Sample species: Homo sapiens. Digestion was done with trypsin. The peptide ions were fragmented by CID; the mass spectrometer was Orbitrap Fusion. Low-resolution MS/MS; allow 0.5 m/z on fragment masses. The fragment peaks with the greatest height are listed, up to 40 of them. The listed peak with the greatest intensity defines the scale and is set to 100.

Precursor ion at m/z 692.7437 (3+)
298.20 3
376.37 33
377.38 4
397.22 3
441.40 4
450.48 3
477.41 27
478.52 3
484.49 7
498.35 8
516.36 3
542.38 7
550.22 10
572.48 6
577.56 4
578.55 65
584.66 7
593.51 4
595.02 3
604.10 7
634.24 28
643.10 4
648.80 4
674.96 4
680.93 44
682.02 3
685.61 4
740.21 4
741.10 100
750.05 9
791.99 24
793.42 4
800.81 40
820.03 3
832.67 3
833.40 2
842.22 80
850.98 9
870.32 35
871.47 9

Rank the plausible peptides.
{"[TMT6plex]-QTIIGQPMSVTITTK[TMT6plex]": "confident"}

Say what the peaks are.
376.37: y_1 +K[TMT6plex] | 477.41: y_2 +T | 578.55: y_3 +T | 604.10: y_9^2 | 572.48: b_3 +[TMT6plex]-QTI | 685.61: b_4 +I | 484.49: b_7^2 +GQP | 550.22: b_8^2 +M | 593.51: b_9^2 +S | 643.10: b_10^2 +V | 750.05: b_12^2 +TI | 800.81: b_13^2 +T | 441.40: b_2-H2O | 741.10: b_12-H2O^2 | 842.22: b_14-H2O^2 | 850.98: b_14^2 or y_14-H2O^2 | 377.38: y_1 13C | 478.52: y_2 13C